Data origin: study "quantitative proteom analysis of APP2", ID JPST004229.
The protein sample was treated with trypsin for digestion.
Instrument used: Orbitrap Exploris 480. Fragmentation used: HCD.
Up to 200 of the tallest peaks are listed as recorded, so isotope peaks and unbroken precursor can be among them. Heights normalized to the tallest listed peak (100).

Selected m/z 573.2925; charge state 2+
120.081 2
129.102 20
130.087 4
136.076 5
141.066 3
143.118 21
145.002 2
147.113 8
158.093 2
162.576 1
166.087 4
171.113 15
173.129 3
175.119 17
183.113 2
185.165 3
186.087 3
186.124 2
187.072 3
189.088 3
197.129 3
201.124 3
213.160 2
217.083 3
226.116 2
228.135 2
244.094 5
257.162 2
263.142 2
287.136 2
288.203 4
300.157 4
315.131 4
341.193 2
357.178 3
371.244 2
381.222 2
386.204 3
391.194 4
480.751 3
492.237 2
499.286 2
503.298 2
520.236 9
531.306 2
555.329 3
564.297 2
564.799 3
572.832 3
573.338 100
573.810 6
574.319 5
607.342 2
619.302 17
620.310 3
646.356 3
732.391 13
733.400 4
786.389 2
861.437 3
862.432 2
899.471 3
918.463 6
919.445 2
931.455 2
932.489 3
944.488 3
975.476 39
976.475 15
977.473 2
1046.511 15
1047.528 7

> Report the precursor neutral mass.
By the relation M = (m/z − 1.00728) × 2, M is 1144.570 Da.

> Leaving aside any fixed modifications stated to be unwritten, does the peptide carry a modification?
No, none to report.

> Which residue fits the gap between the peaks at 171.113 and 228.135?
With a residue mass of 57.021, glycine (G) matches the gap of 57.022.

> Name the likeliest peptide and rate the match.
VAGGEIVESER (0.99)

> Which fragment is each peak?
a2 (143.118), y1-17 (158.093), b2 (171.113), y1 (175.119), internal IV-28 (185.165), internal AGG (186.087), internal GE (187.072), internal ES-28 (189.088), internal IV (213.160), internal ES (217.083), b3 (228.135), internal GGE (244.094), y2-17 (287.136), internal GEI (300.157), internal AGGE (315.131), internal GGEI (357.178), y3 (391.194), y4 (520.236), y5 (619.302), y5+i (620.310), y6 (732.391), y6+i (733.400), y7 (861.437), y8 (918.463), y9 (975.476), y9+i (976.475), y9+2i (977.473), y10 (1046.511)

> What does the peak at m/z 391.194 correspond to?
That's y3 at m/z 391.194, in other words the last 3 residues (SER), charge 1+.

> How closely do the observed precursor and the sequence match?
The error is -1.7 ppm, given a calculated m/z of 573.2935.

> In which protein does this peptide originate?
DJ-1 protein homolog F (DJ1F, Q9M1G8), residues 356 to 366 (not unique: other genes encoding it, 2).